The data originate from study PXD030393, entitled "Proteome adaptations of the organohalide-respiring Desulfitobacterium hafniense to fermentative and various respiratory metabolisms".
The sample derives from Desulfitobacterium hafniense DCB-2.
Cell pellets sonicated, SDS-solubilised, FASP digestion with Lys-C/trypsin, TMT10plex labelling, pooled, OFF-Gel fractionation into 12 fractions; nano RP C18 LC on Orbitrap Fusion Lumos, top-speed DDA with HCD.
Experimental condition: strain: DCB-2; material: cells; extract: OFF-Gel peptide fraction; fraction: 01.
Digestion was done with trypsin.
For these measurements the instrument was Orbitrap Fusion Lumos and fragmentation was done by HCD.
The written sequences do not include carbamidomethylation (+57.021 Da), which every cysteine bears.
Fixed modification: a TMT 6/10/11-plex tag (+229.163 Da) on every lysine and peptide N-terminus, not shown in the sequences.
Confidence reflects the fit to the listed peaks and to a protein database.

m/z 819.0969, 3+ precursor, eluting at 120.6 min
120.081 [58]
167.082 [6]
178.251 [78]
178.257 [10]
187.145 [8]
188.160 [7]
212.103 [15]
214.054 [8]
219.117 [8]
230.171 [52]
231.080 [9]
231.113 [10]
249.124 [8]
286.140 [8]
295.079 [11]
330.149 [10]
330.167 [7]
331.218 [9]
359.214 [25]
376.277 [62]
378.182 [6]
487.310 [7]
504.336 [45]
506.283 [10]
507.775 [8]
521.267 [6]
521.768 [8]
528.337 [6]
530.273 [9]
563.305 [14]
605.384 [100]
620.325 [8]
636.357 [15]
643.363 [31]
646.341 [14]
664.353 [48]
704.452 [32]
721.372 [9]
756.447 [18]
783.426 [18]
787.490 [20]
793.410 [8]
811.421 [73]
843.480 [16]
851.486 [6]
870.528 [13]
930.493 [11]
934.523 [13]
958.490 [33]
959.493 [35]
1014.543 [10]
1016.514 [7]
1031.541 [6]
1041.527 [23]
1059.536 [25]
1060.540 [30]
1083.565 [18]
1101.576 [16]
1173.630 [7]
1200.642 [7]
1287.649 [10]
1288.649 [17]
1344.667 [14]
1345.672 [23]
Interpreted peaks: 120.081 (immonium F), 230.171 (intact tag), 231.113 (int TF-H2O), 249.124 (int TF), 286.140 (int LDG), 295.079 (int M[Oxidation]M[Oxidation]), 330.167 (int TLD), 331.218 (a1), 359.214 (b1), 376.277 (y1), 487.310 (y2-NH3), 504.336 (y2), 506.283 (b2), 563.305 (b3), 605.384 (y3), 636.357 (a4), 646.341 (b4-H2O), 664.353 (b4), 704.452 (y4), 783.426 (a5), 787.490 (y5-CH4SO), 793.410 (b5-H2O), 811.421 (b5), 851.486 (y5), 930.493 (a6), 934.523 (y6-CH4SO), 958.490 (b6), 959.493 (b6+i), 1031.541 (a7), 1041.527 (b7-H2O), 1059.536 (b7), 1060.540 (b7+i), 1287.649 (b9), 1344.667 (b10)
Proposed peptide: EFGTFFTLDGLM[Oxidation]M[Oxidation]VTQK [almost certain]
Chemical formula: C106[13C]8H177N21[15N]2O32S2
Error: +4.4 ppm
Intensity explained: 68%
Cleavages seen: 14 of 16
Protein: Polyamine aminopropyltransferase (speE, B8FZG7)
Position in protein: 40-56
Order not fixed by the main ion series: L8-D9, L11-M12